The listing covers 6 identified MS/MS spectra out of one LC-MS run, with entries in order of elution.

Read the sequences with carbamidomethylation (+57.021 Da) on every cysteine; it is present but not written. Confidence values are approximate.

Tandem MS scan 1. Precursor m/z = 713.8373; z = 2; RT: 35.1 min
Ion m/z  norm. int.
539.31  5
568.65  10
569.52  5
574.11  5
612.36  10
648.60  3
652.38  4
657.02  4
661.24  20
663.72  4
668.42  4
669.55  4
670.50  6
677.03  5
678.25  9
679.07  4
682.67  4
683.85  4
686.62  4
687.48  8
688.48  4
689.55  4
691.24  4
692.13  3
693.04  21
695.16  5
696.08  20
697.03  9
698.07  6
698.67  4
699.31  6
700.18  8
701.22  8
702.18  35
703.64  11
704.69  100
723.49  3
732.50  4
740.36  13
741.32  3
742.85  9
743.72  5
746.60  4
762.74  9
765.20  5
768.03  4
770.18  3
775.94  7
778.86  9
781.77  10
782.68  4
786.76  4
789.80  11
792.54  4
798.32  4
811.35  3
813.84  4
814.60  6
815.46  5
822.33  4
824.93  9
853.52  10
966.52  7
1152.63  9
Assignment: NCGELLQSTYNK
Estimated confidence: 0.99
Molecular formula: C59H95N17O22S; Monoisotopic mass: 1425.6558 Da; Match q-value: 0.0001; Observed mass: 1425.660 Da
Marked peaks: {"y5": 612.36, "b6": 687.48, "b6 iso1": 688.48, "precursor-H2O++": 704.69, "y6": 740.36, "y6 iso1": 741.32, "b7-NH3": 798.32, "b7": 815.46, "y7": 853.52, "y8": 966.52, "y10": 1152.63}

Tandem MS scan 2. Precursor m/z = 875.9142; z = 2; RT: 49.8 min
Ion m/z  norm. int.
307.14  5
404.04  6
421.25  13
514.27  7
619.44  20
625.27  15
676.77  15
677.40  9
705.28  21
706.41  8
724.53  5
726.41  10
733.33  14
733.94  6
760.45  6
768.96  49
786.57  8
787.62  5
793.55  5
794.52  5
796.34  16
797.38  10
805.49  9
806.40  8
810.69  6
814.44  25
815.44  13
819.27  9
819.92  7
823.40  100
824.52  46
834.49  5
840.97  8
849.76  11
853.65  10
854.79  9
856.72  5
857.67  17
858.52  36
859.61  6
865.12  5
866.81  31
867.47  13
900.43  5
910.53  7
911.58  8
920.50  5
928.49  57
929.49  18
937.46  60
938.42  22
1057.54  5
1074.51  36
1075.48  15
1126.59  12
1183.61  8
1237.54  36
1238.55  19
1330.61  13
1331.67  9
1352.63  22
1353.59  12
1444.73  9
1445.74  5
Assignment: LTALDYHNPTGFNCK
Estimated confidence: 0.99
Molecular formula: C77H115N21O24S; Monoisotopic mass: 1749.8145 Da; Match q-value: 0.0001; Observed mass: 1749.814 Da
Marked peaks: {"y2": 307.14, "y3": 421.25, "b5": 514.27, "y10++": 619.44, "y5": 625.27, "y11++": 676.77, "b6": 677.40, "y12-H2O++": 724.53, "y6": 726.41, "y12++": 733.33, "y13++": 768.96, "b7-H2O": 796.34, "b7-H2O iso1": 797.38, "y7-H2O": 805.49, "b7": 814.44, "b7 iso1": 815.44, "y7": 823.40, "y7 iso1": 824.52, "precursor-H2O++": 866.81, "a8": 900.43, "b8-H2O": 910.53, "y8-NH3": 920.50, "b8": 928.49, "b8 iso1": 929.49, "y8": 937.46, "y8 iso1": 938.42, "y9-NH3": 1057.54, "y9": 1074.51, "y9 iso1": 1075.48, "b10": 1126.59, "b11": 1183.61, "y10": 1237.54, "y10 iso1": 1238.55, "b12": 1330.61, "b12 iso1": 1331.67, "y11": 1352.63, "y11 iso1": 1353.59, "b13": 1444.73, "b13 iso1": 1445.74}

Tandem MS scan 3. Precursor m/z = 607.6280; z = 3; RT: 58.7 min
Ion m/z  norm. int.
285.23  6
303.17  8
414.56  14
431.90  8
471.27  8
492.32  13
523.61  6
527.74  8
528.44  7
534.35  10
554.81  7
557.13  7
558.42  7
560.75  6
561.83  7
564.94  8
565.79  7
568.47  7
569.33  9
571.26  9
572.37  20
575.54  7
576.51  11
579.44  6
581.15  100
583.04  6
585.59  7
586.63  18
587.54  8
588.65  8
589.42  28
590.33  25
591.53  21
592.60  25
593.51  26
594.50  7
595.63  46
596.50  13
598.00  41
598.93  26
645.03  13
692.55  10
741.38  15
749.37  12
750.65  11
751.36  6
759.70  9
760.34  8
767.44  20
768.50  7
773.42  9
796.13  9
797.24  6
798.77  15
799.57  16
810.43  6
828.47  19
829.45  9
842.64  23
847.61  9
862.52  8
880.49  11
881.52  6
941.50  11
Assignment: HSWNLEILSGDHEQR
Estimated confidence: 0.99
Molecular formula: C78H117N25O26; Monoisotopic mass: 1819.8602 Da; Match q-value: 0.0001; Observed mass: 1819.862 Da
Marked peaks: {"y2": 303.17, "y9++": 527.74, "y4": 569.33, "y10++": 592.60, "y6": 741.38, "b6-H2O": 749.37, "b6": 767.44, "b6 iso1": 768.50, "y7-H2O": 810.43, "y7": 828.47, "y7 iso1": 829.45, "y14++": 842.64, "b7-H2O": 862.52, "b7": 880.49, "b7 iso1": 881.52, "y8": 941.50}

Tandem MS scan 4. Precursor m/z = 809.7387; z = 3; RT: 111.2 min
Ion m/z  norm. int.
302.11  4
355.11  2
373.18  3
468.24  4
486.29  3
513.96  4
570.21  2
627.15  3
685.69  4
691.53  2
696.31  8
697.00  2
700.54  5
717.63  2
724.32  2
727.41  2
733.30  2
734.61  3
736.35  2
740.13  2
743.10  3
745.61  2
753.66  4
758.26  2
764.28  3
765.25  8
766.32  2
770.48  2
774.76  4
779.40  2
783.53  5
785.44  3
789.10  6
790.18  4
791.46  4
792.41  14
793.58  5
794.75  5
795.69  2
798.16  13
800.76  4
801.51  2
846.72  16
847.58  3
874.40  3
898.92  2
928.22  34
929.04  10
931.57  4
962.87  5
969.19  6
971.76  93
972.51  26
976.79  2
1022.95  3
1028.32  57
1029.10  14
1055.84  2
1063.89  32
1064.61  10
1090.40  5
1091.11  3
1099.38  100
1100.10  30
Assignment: TEAALSYYEFLIHVQQQVCK
Estimated confidence: 0.99
Molecular formula: C110H167N27O33S; Monoisotopic mass: 2426.1940 Da; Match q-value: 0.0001; Observed mass: 2426.194 Da
Marked peaks: {"b3": 302.11, "b4": 373.18, "b5-H2O": 468.24, "b5": 486.29, "y11++": 700.54, "b7": 736.35, "y13++": 846.72, "y14++": 928.22, "y15++": 971.76, "y16++ or b9": 1028.32, "y17++": 1063.89, "y18++": 1099.38}

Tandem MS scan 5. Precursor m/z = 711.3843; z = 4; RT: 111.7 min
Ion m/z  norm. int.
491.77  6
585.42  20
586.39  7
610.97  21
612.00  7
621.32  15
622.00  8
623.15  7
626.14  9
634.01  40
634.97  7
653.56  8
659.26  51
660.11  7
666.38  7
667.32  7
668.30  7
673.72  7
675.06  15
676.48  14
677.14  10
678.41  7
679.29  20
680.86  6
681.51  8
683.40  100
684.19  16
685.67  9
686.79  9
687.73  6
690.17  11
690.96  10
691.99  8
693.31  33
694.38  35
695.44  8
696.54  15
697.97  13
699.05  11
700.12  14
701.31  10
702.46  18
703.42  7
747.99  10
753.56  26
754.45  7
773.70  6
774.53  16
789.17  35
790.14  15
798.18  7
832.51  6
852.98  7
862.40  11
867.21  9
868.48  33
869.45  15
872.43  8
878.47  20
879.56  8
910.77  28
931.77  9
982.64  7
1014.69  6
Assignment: IPGSAVLIFDVHVIDFHNPADPVEIK
Estimated confidence: 0.99
Molecular formula: C133H204N32O37; Monoisotopic mass: 2841.5065 Da; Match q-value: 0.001; Observed mass: 2841.508 Da
Marked peaks: {"y5": 585.42, "y5 iso1": 586.39, "y11++": 634.01, "b18+++": 659.26, "b13++": 675.06, "y6-NH3": 683.40, "y13++": 747.99, "b15++": 789.17, "b16++": 862.40, "y8": 868.48, "y8 iso1": 869.45, "y25+++": 910.77, "y9": 982.64}

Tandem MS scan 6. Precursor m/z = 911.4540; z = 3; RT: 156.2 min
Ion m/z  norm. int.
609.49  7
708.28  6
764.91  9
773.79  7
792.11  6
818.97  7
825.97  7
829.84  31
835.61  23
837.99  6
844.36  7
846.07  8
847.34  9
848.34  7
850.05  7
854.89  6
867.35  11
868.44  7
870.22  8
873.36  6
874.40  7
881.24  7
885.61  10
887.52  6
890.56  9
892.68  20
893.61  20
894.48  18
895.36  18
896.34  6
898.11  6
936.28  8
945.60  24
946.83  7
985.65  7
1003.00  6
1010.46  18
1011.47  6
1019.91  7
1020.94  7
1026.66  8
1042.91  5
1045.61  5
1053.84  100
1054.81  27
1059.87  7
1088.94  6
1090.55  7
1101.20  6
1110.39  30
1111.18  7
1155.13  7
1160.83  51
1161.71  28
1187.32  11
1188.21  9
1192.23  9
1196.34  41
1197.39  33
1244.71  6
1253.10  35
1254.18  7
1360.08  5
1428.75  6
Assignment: DILATISEVVYIDLLEGDTECHAR
Estimated confidence: 0.99
Molecular formula: C118H190N30O42S; Monoisotopic mass: 2731.3375 Da; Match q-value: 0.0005; Observed mass: 2731.340 Da
Marked peaks: {"y13++": 764.91, "b15++": 829.84, "y22+++": 835.61, "b16-H2O++": 885.61, "y16++ or y8": 945.60, "y17++": 1010.46, "y18++": 1053.84, "y19++": 1110.39, "y20++": 1160.83, "y10 or y21-H2O++": 1187.32, "y21++": 1196.34, "y22++": 1253.10}

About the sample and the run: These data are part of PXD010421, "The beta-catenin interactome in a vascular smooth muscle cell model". The biological material was derived from Rattus norvegicus. Protein cleavage by trypsin. Tandem mass spectra were obtained on LTQ Orbitrap Elite by means of CID fragmentation. The fragment scans are low resolution (about ±0.5 m/z).